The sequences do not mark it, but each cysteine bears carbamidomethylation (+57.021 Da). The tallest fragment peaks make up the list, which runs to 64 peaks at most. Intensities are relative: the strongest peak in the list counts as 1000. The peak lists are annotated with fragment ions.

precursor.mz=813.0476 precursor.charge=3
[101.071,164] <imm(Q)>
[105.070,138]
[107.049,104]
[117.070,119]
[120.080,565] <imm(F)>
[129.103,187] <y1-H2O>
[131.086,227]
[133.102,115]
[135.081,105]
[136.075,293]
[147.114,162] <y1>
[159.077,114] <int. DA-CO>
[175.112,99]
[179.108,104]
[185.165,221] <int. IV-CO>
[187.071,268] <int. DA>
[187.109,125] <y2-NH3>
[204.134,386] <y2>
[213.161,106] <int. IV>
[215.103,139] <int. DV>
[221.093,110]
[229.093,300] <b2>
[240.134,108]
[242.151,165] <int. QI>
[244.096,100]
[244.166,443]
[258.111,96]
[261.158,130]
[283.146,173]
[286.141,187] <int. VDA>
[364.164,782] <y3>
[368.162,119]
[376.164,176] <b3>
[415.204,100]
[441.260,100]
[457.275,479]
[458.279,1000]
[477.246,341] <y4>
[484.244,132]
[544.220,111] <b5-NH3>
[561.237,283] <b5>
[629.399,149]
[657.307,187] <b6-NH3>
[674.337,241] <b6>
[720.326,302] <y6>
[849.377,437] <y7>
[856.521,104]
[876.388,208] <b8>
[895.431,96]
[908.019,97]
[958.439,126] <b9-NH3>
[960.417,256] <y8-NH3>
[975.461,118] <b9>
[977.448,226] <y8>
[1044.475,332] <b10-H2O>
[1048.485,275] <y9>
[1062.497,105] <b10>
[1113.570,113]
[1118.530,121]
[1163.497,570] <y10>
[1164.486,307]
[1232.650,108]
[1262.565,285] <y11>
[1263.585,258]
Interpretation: NNFGQISDVSIVDAQENEICGK
Probability: 99%
Lower-ranked matches: none
Theoretical neutral mass: 2436.1227 Da
Mass error: -0.7 ppm
Explained intensity: 60%
Cleavages seen: 17 of 21
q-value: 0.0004
From protein: Probable proline--tRNA ligase, mitochondrial (AIM10, P39965)
Protein positions: 346-367
Protein's organism: Saccharomyces cerevisiae
Neutral mass: 2436.121 Da

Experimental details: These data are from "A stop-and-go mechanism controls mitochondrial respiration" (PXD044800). This one is from Saccharomyces cerevisiae. Sample conditions: material: mitochondria. Peptides were produced with trypsin as the protease. The instrument was Orbitrap Exploris 480.